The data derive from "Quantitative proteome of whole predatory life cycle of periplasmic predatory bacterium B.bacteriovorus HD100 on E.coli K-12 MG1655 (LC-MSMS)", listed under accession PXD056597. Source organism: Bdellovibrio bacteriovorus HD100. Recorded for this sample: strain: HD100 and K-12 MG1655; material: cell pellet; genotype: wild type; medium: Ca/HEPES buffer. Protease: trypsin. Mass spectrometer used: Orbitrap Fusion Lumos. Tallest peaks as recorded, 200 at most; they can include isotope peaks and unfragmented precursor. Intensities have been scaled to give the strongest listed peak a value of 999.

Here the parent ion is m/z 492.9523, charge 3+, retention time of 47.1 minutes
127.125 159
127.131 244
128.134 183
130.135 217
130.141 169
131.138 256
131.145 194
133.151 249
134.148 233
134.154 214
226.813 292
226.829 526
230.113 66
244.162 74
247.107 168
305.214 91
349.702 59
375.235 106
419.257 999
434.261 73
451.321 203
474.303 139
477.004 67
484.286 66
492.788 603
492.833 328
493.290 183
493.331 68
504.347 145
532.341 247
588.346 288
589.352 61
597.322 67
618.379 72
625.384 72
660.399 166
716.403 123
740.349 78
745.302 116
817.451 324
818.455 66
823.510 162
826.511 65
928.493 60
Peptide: [TMTpro]-NIQTQNVSLR
Reliability: 0.99
Mods: a TMTpro tag on the N-terminus
Mass error: -2.0 ppm
Intensity explained: 60%
Bond coverage: 7 of 9
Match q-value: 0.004
Protein match: Regulatory protein (phcB, Q6MIS7)
Residues: 84-93
Taxon: Bdellovibrio bacteriovorus
Neutral mass: 1475.835 Da
Fragment annotation:
127.125 → reporter
127.131 → reporter
128.134 → reporter
130.135 → reporter
130.141 → reporter
131.138 → reporter
131.145 → reporter
133.151 → reporter
134.148 → reporter
134.154 → reporter
230.113 → internal QT
305.214 → intact tag
349.702 → y6-H2O++
375.235 → y3+
419.257 → b1+
474.303 → y4+
504.347 → a2+
532.341 → b2+
588.346 → y5+
589.352 → y5+ isotope
660.399 → b3+
716.403 → y6+
817.451 → y7+
818.455 → y7+ isotope